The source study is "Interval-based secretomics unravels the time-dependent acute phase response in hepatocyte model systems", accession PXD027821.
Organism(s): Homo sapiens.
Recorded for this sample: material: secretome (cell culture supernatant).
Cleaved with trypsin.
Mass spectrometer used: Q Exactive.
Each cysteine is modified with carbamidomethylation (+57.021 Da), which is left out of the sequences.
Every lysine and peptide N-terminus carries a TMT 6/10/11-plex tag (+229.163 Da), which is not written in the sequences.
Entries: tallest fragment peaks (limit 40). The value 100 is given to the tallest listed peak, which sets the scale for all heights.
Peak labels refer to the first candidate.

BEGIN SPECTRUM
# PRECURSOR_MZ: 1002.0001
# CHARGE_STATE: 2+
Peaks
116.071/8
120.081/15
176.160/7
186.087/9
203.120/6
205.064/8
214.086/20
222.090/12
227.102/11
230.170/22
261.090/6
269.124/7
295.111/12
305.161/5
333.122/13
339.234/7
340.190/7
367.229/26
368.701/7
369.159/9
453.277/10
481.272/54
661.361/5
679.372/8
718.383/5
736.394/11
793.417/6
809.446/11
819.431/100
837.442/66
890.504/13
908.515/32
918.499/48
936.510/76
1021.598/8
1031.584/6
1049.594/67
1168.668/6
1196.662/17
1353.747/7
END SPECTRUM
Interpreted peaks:
| m/z | ion |
|---|---|
| 116.071 | y(1) +P |
| 367.229 | b(1) +H |
| 481.272 | b(2) +N |
| 679.372 | b(4) +PT |
| 736.394 | b(5) +G |
| 837.442 | b(6) +T |
| 936.510 | b(7) +V |
| 1049.594 | b(8) +L |
| 1196.662 | b(9) +F |
| 227.102 | y(2)-H2O |
| 661.361 | b(4)-H2O |
| 718.383 | b(5)-H2O |
| 819.431 | b(6)-H2O |
| 918.499 | b(7)-H2O |
| 1031.584 | b(8)-H2O |
| 339.234 | a(1) |
| 453.277 | a(2) |
| 809.446 | a(6) |
| 908.515 | a(7) |
| 1021.598 | a(8) |
| 1168.668 | a(9) |
| 186.087 | int(GQ) |
| 120.081 | imm(F) |
| 230.170 | whole tag |
Possible identities:
- HNPTGTVLFMGQVM[+15.9949]EP: 65%
- HNPTGTVLFM[+15.9949]GQVMEP: 35%
The fragments leave the site open.
From protein: Plasminogen activator inhibitor 1 (SERPINE1, P05121)
Species: Homo sapiens
Precursor neutral mass: 2001.986 Da